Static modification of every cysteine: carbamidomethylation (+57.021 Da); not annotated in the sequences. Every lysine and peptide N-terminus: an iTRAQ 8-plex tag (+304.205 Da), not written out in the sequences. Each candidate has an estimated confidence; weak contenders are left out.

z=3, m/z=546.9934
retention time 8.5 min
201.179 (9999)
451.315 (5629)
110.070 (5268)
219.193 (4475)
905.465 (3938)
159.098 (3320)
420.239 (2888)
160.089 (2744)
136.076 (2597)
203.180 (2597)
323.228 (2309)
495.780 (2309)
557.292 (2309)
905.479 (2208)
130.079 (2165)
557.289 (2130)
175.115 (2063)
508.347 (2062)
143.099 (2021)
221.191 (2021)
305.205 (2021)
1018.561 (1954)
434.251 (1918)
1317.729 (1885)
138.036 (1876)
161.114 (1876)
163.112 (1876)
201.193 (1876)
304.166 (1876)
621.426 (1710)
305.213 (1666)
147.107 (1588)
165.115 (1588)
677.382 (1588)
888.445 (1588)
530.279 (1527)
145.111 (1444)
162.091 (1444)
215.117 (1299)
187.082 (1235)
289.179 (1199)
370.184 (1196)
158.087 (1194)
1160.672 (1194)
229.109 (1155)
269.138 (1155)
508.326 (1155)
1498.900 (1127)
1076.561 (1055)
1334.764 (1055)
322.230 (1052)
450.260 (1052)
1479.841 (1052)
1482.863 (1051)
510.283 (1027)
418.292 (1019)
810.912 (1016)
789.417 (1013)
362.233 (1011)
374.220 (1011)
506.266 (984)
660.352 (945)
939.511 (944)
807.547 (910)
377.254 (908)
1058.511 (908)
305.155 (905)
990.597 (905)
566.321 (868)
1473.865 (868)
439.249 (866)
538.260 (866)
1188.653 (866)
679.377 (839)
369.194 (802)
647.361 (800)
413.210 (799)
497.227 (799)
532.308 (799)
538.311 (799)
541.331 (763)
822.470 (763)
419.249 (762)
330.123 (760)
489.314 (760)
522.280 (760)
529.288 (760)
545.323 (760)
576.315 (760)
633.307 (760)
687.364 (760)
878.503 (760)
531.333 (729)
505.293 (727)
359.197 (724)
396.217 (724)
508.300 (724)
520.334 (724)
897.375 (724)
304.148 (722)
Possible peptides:
1) TRDNNLLGK - probable, 90%
Elemental formula: C56[13C]14H123N21[15N]2O21
Error: -5.5 ppm
Bonds covered: 6 of 8
Ion assignments:
305.213 → tag ion
396.217 → b4 2+
451.315 → y1
508.347 → y2
541.331 → p-NH3 3+
545.323 → b2-NH3
566.321 → b7 2+
621.426 → y3
660.352 → b3-NH3
677.382 → b3
888.445 → b5-NH3
905.479 → b5
1018.561 → b6
1188.653 → b8

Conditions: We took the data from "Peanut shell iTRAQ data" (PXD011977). The sample is from Arachis hypogaea. Experimental condition: run type: fraction series; material: shell; extract: high-pH reversed-phase peptide fraction; itraq channels: mixed treatment conditions. The proteins had been digested by trypsin. Instrument for these spectra: TripleTOF 5600.